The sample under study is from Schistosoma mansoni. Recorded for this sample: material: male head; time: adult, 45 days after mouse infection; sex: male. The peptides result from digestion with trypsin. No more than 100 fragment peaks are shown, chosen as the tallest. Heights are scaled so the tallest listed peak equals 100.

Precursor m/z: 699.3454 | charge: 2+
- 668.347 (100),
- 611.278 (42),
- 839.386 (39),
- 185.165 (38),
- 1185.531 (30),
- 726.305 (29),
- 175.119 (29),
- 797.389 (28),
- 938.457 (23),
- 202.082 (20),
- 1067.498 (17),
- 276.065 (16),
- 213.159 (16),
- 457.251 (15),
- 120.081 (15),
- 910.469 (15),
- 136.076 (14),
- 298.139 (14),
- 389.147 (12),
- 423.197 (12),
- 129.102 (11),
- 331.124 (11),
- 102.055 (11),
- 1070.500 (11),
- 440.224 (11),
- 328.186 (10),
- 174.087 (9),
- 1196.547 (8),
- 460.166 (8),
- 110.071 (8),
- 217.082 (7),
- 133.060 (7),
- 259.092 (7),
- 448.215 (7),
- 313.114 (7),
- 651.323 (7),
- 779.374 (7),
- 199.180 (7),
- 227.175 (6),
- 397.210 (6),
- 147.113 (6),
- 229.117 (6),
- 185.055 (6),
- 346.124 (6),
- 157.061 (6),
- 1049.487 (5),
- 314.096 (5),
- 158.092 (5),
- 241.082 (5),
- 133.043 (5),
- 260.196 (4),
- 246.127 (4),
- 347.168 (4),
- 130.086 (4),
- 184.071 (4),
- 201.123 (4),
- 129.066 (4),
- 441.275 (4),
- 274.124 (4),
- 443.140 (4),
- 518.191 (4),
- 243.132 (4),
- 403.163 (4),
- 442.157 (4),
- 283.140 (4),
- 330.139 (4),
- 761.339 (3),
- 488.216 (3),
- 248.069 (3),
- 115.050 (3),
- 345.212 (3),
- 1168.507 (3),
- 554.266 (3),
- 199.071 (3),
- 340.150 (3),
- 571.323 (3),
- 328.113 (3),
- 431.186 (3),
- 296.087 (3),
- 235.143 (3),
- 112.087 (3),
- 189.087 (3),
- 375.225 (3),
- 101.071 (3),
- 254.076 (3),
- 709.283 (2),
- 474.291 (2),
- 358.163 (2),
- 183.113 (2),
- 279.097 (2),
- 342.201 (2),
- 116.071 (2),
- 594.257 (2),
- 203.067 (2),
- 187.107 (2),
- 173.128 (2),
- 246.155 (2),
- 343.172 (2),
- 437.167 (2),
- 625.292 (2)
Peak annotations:
102.055: imm(E)
112.087: imm(R-NH3)
133.043: imm(C(cam))
158.092: y1-NH3
175.119: y1
185.165: a2
213.159: b2
246.155: y2
283.140: internal PNA
328.186: b3
343.172: y3-NH3
389.147: internal IDC[Carbamidomethyl]
403.163: internal C[Carbamidomethyl]LE
423.197: internal PNPN
440.224: y4-NH3
457.251: y4
488.216: b4
518.191: internal DC[Carbamidomethyl]LE
554.266: y5-NH3
651.323: y6-NH3
668.347: y6
779.374: y7-H2O
797.389: y7
910.469: y8
1070.500: y9
1168.507: y10-NH3
1185.531: y10
Ranked matches:
1) VIDC[Carbamidomethyl]LEPNPNAR	near certain
Modifications: carbamidomethylation on C4 | Monoisotopic mass: 1396.6769 Da | Precursor mass error: -0.5 ppm | Intensity explained: 43% | Bonds covered: 8 of 11 | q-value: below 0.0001 | Protein's organism: Schistosoma mansoni | Neutral mass: 1396.676 Da
Probably co-isolated: NSEEVIDYTGDR, 2+, precursor 699.31. Ions: b2 202.082, b3 331.124, y3 347.168, y4 448.215, b4 460.166, y5 611.278, y6 726.305, y7 839.386, y8 938.457, y9 1067.498, y10 1196.547